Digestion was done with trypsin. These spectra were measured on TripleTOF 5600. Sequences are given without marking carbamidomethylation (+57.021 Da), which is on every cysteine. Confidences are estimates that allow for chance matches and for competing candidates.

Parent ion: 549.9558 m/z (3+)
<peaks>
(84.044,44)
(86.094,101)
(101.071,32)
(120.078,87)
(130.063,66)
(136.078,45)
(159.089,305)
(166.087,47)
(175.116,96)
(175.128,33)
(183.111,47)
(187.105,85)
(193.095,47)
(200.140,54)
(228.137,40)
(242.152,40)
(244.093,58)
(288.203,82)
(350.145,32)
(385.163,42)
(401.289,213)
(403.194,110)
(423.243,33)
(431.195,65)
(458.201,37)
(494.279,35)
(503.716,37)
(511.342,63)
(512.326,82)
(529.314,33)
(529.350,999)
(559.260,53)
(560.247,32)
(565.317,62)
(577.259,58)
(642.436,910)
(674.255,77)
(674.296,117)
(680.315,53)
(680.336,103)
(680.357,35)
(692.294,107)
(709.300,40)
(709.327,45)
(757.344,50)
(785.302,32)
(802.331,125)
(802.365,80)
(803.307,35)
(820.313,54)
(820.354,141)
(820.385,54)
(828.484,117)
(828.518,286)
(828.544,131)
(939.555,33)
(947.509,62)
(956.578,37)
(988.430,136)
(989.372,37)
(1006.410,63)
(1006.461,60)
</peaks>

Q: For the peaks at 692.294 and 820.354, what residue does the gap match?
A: Spacing 128.060 -> glutamine (Q), residue mass 128.059.

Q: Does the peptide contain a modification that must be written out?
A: Negative.

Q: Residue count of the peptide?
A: 13 amino acid residues.

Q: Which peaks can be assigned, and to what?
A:
m/z 288.20: y2
m/z 401.29: y3
m/z 529.35: y4
m/z 642.44: y5
m/z 828.52: y6
m/z 956.58: y7
m/z 228.14: b2
m/z 577.26: b5
m/z 692.29: b6
m/z 820.35: b7
m/z 511.34: y4-H2O
m/z 512.33: y4-NH3
m/z 939.56: y7-NH3
m/z 431.20: b4-NH3
m/z 559.26: b5-H2O
m/z 560.25: b5-NH3
m/z 674.30: b6-H2O
m/z 802.33: b7-H2O
m/z 988.43: b8-H2O
m/z 101.07: a1
m/z 200.14: a2
m/z 242.15: internal LQ
m/z 244.09: internal DQ
m/z 84.04: imm E-H2O
m/z 86.09: imm L/I
m/z 136.08: imm Y
m/z 159.09: imm W

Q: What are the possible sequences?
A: QVGYEDQWLQLLR
Match confidence: very strong, 99%

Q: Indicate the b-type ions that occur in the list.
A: b2, b5, b6 and b7.